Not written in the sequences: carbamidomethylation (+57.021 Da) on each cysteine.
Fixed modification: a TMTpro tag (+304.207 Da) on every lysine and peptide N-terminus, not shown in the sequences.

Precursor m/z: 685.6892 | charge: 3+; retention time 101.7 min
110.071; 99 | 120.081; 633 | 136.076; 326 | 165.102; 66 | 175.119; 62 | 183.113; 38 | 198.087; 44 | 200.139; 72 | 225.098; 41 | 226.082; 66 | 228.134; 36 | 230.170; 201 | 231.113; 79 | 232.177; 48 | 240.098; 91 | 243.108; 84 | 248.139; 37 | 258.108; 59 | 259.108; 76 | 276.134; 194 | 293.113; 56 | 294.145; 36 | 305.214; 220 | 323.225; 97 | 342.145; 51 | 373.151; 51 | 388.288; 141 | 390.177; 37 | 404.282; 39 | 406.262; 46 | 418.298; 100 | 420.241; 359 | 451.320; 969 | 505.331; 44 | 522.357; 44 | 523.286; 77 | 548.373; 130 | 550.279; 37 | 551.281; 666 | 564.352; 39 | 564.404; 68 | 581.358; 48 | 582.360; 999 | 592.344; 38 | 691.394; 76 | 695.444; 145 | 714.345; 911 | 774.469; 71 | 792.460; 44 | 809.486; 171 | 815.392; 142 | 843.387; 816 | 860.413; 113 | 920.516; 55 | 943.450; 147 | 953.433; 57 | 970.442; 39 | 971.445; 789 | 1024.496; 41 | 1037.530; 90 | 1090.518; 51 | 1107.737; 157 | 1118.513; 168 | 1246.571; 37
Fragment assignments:
451.320: y1 +K
582.360: y2 +M
695.444: y3 +I
809.486: y4 +N
420.241: b1 +D
551.281: b2 +M
714.345: b3 +Y
843.387: b4 +E
971.445: b5 +Q
1118.513: b6 +F
1246.571: b7 +Q
564.352: y2-18
792.460: y4-17
920.516: y5-17
953.433: b5-18
523.286: a2
815.392: a4
943.450: a5
1090.518: a6
200.139: int(NI-28)
228.134: int(NI)
240.098: int(EQ-18)
243.108: int(QN)
248.139: int(QF-28)
258.108: int(EQ)
276.134: int(QF)
293.113: int(YE)
390.177: int(FQN)
120.081: imm F
136.076: imm Y
305.214: whole tag
First choice: DMYEQFQNIMK
Assignment confidence: firm
Chemical formula: C79[13C]14H145N17[15N]4O26S2 | Calculated monoisotopic mass: 2054.0462 Da | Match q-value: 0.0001 | Neutral mass: 2054.046 Da | Order taken from the database: none

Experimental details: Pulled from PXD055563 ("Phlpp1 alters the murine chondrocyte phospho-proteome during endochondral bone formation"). The sample analysed here came from Mus musculus. Recorded for this sample: material: chondrocytes; extract: total protein (unenriched); fraction: 08. The protein sample was treated with trypsin for digestion. These spectra were measured on Orbitrap Fusion Lumos.